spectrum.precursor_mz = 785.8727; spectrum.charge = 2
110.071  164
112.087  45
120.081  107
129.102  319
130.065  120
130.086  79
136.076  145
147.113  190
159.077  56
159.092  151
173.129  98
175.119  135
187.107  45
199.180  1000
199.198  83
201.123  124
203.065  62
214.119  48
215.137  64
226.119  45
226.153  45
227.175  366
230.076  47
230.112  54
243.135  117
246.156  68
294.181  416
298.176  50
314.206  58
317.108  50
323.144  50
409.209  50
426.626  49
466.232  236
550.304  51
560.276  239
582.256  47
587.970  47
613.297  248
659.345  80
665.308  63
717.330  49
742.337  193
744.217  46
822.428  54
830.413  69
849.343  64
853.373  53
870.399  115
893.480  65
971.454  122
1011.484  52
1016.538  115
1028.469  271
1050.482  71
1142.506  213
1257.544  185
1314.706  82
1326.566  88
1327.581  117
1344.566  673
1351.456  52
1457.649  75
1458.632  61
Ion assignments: 120.081 = imm F; 129.102 = y(1)-H2O; 130.086 = y(1)-NH3; 147.113 = y(1); 159.077 = internal GT; 173.129 = internal LS-CO; 199.180 = a(2); 201.123 = internal LS; 203.065 = internal SD; 227.175 = b(2); 230.076 = internal DN; 230.112 = internal TQ; 294.181 = y(2); 314.206 = b(3); 317.108 = internal SDN; 409.209 = y(3); 466.232 = y(4); 613.297 = y(5); 742.337 = y(6); 853.373 = y(7)-NH3; 870.399 = y(7); 971.454 = y(8); 1028.469 = y(9); 1142.506 = y(10); 1257.544 = y(11); 1326.566 = y(12)-H2O; 1327.581 = y(12)-H2O iso1; 1344.566 = y(12); 1457.649 = y(13)
Possible identities: {"LLSDNGTQEFGDFK": "confident"}
Formula: C69H103N17O25
Calculated monoisotopic mass: 1569.7311 Da
Matched intensity: 67%
Cleavages seen: 13 of 13
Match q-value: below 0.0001
Residues the ladder does not order: none

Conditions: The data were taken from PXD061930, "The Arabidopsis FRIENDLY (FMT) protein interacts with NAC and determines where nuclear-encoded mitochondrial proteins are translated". Species of origin: Arabidopsis thaliana. Sample details: material: seedlings; time: 8 days growth, 6 h biotin labelling; medium: liquid medium; extract: streptavidin-purified biotinylated proteins, on-bead trypsin digest. Cleavage enzyme: trypsin. Spectra were acquired on Q Exactive Plus.